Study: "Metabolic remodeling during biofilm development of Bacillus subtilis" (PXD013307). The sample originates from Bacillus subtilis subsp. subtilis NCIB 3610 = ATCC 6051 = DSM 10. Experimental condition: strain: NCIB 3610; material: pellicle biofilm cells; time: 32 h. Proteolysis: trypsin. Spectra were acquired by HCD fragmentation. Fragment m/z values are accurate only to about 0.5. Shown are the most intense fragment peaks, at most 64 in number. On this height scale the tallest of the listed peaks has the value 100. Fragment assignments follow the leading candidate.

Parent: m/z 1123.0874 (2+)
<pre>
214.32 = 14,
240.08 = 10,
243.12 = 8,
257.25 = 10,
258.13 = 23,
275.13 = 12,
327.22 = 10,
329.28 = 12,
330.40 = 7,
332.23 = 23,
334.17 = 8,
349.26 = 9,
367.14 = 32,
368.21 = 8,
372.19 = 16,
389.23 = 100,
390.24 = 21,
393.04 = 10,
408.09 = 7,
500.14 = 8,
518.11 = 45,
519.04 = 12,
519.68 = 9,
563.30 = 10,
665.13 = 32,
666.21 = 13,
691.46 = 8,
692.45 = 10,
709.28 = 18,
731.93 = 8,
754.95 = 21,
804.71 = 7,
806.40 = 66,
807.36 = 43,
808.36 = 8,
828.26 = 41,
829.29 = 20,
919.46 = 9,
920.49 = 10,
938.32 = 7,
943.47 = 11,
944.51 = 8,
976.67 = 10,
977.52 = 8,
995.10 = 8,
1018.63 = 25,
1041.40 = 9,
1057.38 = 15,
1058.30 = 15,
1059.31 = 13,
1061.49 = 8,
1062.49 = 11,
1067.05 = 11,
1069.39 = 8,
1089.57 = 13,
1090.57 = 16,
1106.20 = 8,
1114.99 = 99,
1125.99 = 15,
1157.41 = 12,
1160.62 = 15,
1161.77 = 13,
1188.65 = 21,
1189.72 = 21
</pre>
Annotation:
  275.13 y2
  332.23 y3
  389.23 y4
  518.11 y5
  665.13 y6
  828.26 y7
  943.47 y8
  1057.38 y9
  367.14 b3
  563.30 b5
  691.46 b7
  806.40 b8
  919.46 b9
  976.67 b10
  1089.57 b11
  1188.65 b12
  258.13 y2-NH3
  372.19 y4-NH3
  500.14 y5-H2O
  349.26 b3-H2O
  1114.99 precursor-NH3++
  368.21 b3 13C
  390.24 y4 13C
  519.04 y5 13C
  666.21 y6 13C
  807.36 b8 13C
  829.29 y7 13C
  944.51 y8 13C
Best match: LPRPVGADLGLVNDYFEGGQK, 99%
Elemental formula: C101H157N27O31 | Monoisotopic mass: 2244.1539 Da | Mass error: +2.8 ppm | Explained intensity: 64% | Bonds covered: 15 of 20 | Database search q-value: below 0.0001 | Protein: Phosphoglucosamine mutase (glmM, O34824) | Residues: 138-158 | Neutral mass: 2244.160 Da